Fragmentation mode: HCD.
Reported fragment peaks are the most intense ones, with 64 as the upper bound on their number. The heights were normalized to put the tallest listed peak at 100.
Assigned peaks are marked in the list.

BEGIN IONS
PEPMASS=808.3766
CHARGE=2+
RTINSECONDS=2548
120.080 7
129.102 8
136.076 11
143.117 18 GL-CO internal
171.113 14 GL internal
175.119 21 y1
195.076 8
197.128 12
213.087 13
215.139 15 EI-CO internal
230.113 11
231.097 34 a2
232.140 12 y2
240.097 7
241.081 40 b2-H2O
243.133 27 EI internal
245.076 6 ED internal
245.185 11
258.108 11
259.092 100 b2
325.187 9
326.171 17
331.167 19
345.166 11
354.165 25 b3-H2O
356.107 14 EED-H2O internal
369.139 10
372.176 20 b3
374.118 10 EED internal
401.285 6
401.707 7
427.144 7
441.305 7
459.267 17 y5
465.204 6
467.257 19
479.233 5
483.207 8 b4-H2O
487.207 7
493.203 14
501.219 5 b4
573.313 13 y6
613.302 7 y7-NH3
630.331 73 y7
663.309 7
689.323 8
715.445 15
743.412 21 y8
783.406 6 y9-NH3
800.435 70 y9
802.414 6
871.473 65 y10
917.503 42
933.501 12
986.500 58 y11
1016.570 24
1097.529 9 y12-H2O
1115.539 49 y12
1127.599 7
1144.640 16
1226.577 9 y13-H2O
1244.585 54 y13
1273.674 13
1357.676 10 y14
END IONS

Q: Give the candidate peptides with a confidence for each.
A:
1. EEIEEDAGLGNGGLGR 99%

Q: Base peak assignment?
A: The signal at m/z 259.092 is annotated b2: the first 2 residues (EE), charge 1+.

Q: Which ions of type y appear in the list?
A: y1, y2, y5, y6, y7, y8, y9, y10, y11, y12, y13 and y14.

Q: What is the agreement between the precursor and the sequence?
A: Calculation gives m/z 808.3815, hence an error of -6.1 ppm.

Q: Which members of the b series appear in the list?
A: b2, b3 and b4.